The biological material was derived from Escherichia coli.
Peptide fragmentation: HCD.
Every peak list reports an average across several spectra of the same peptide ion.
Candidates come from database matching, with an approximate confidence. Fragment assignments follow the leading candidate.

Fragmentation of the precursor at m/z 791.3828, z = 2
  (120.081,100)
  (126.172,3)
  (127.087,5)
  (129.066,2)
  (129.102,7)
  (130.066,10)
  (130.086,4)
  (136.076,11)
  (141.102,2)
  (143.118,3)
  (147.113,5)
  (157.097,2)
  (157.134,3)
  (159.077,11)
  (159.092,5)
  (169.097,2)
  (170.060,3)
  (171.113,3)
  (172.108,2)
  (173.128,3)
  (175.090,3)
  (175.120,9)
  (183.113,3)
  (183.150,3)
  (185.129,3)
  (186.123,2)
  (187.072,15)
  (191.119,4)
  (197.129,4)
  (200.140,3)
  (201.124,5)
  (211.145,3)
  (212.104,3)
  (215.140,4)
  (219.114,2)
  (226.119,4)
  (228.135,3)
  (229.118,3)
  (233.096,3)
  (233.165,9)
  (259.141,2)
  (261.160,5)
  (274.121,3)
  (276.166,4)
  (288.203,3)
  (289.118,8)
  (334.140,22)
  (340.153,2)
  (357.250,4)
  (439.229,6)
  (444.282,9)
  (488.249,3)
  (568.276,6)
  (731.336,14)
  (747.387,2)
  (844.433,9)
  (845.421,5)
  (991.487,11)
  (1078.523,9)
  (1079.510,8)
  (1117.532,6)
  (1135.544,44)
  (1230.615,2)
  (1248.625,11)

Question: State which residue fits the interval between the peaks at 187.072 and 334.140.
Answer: Peak-to-peak difference 147.068; matches phenylalanine (F), residue mass 147.068.

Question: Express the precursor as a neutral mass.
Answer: With 1.00728 as the proton mass, (m/z − 1.00728) × 2 = 1580.751 Da.

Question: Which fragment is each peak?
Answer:
- 175.120: y1 +R
- 276.166: y2 +S(me)
- 439.229: y3 +Y
- 568.276: y4 +E
- 731.336: y5 +Y
- 991.487: y7 +FL
- 1078.523: y8 +S
- 1135.544: y9 +G
- 1248.625: y10 +L
- 187.072: b2 +DA
- 334.140: b3 +F
- 259.141: y2-NH3
- 1117.532: y9-H2O
- 1230.615: y10-H2O
- 159.077: a2
- 143.118: internal LG-CO
- 171.113: internal LG
- 191.119: internal AF-CO
- 219.114: internal AF
- 233.165: internal FL-CO
- 261.160: internal FL
- 120.081: immonium F
- 136.076: immonium Y
- 1079.510: y8 isotope

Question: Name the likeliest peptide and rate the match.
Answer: DAFLGSFLYEYS(me)R
Assignment confidence: 99%
Other candidates: none found

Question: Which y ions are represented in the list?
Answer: y1, y2, y3, y4, y5, y7, y8, y9 and y10.

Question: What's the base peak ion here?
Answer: At m/z 120.081: immonium F, corresponding to the immonium ion of phenylalanine.

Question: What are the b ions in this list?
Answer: b2 and b3.